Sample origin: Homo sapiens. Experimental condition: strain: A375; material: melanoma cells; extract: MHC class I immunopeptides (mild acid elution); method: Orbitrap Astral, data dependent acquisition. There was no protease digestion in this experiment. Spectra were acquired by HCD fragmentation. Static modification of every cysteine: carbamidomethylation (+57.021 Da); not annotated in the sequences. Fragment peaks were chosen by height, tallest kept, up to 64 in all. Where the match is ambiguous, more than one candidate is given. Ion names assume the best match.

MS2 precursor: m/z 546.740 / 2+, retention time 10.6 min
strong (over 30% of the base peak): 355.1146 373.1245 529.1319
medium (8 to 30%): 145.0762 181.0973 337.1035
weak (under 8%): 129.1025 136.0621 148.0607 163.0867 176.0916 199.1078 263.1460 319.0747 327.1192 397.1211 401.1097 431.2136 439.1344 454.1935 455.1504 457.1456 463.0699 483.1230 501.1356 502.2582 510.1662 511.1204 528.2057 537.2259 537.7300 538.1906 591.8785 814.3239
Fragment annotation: {"y1": 148.06, "b4-H2O": 457.15, "prec-H2O^2": 537.73, "b8-H2O": 814.32}
Best hit: TDEEQATGLE - low